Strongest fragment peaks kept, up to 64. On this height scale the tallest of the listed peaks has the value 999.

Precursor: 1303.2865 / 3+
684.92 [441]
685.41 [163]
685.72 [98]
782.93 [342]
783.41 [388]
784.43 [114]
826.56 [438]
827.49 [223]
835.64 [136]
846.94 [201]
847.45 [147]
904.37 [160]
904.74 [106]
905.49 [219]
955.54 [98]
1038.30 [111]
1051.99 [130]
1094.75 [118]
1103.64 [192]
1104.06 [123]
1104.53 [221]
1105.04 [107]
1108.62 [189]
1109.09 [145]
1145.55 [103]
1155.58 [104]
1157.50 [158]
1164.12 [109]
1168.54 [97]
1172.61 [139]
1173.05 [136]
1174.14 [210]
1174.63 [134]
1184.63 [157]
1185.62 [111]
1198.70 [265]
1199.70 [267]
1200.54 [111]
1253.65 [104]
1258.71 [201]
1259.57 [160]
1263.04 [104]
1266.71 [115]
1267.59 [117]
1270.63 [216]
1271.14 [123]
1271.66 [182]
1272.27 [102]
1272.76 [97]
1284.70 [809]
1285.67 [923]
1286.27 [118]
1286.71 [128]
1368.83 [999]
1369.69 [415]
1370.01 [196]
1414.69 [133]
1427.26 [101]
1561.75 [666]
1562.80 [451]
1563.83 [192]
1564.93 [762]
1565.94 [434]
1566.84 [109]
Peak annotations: y9++ = 684.92, y11++ = 782.93, y4+ = 826.56, y4+ iso1 = 827.49, b6-H2O+ = 905.49, y5+ = 955.54, b17++ = 1108.62, y7+ = 1157.50, b18++ = 1172.61, y18++ = 1174.14, b8+ = 1184.63, b8+ iso1 = 1185.62, b20++ = 1270.63, y9+ = 1368.83, y9+ iso1 = 1369.69, b10+ = 1414.69, b11+ = 1561.75, b11+ iso1 = 1562.80, y11+ = 1564.93, y11+ iso1 = 1565.94
Candidates, best first:
1) [iTRAQ8plex]-SIDDTSNFDDFPESDILQPVPNTTEPDYK[iTRAQ8plex], probable, 90%
Chemical formula: C158[13C]14H259N39[15N]2O62; Theoretical neutral mass: 3906.8785 Da; Precursor mass error: -10.4 ppm; Matched intensity: 46%; Cleavages seen: 9 of 28; Species: Rattus norvegicus; Precursor neutral mass: 3906.838 Da

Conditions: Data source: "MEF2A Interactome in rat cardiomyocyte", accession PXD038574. This one is from Rattus norvegicus. The sample: strain: Sprague Dawley; material: primary neonatal cardiomyocytes; treatment: anti-Flag immunoprecipitation; medium: DMEM/F12 with 10% fetal bovine serum; mixed conditions: 3 Flag-MEF2A transfected and 3 non-transfected control IPs. Enzyme: trypsin. Precursors were fragmented using CID; instrument: Orbitrap Fusion. Fragments were measured at unit resolution, so match them within 0.5 m/z.